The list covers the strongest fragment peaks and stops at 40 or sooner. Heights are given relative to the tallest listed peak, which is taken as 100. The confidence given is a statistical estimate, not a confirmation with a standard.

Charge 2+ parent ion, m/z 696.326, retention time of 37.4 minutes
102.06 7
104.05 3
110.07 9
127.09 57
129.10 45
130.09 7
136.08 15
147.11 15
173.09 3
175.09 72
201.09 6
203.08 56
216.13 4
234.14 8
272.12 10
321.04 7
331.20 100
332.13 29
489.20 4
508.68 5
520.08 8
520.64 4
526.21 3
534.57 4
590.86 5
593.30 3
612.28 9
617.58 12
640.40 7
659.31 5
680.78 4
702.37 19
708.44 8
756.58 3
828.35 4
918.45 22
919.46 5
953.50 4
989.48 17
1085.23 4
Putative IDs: {"AMEAASESANVPSK": 0.99}
Intensity explained: 69%; Order not shown by the fragments: A1-M2, S6-E7, S8-V11
Interpreted peaks: 102.06 imm. E; 104.05 imm. M; 129.10 y1-H2O; 130.09 y1-NH3; 147.11 y1; 173.09 internal-EA-CO; 175.09 a2; 201.09 internal-EA; 203.08 b2; 216.13 y2-H2O; 234.14 y2; 272.12 internal-EAA; 331.20 y3; 332.13 b3; 702.37 y7; 918.45 y9; 989.48 y10

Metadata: The sample was prepared from Arabidopsis thaliana. Experimental condition: strain: Col-0; material: roots; treatment: naphthyl acetic acid; dose: 5 µM; time: 3 days after treatment (17 days growth); medium: 0.3x Murashige and Skoog, 1% sucrose, liquid; extract: anti-GFP co-immunoprecipitation of crosslinked microsomes. The sample was digested using trypsin. Instrument: Q Exactive.